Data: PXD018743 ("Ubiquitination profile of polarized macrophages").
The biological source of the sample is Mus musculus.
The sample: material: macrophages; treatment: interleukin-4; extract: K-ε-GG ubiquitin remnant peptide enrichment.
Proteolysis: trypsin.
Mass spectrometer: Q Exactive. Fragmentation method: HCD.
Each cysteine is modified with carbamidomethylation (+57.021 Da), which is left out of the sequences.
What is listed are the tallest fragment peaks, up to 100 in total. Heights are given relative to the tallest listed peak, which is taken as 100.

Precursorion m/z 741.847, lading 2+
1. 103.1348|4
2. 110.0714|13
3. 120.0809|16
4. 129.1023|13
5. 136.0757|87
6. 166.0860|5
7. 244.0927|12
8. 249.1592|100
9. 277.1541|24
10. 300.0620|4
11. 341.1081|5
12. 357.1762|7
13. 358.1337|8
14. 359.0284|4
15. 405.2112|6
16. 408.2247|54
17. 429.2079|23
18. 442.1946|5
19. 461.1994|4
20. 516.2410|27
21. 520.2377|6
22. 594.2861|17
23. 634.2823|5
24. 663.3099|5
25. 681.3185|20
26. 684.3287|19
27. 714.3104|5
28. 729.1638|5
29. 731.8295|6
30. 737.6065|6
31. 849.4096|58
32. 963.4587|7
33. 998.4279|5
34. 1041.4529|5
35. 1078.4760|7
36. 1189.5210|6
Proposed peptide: YLQDNPASGEK[GG]F, 0.99
PTMs: a diglycine remnant of ubiquitin on K11
Formula: C65H95N17O23
Theoretical neutral mass: 1481.6787 Da
Bond coverage: 8 of 11
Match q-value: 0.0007
Protein: Lanosterol 14-alpha demethylase (Cyp51a1, Q8K0C4)
Location: 426-437
Taxon: Mus musculus
Neutral mass: 1481.679 Da
Specificity: one end was not made by the enzyme
Stretches of unproven order: Y1-L2, P6-A7, G9-E10
Matched peaks:
  249.1592 a2
  136.0757 imm. Y
  849.4096 y7
  408.2247 y2
  516.2410 internal SGEK[GG]
  277.1541 b2
  429.2079 internal GEK[GG]
  681.3185 y5
  684.3287 internal PASGEK[GG]
  594.2861 y4
  120.0809 imm. F
  244.0927 internal QD
  358.1337 internal QDN
  357.1762 internal LQD
  1078.4760 y9
  963.4587 y8
  405.2112 b3
  520.2377 b4
  1189.5210 y10-NH3
  634.2823 b5
  442.1946 internal PASGE
  166.0860 y1
  663.3099 y5-H2O
  714.3104 b6-NH3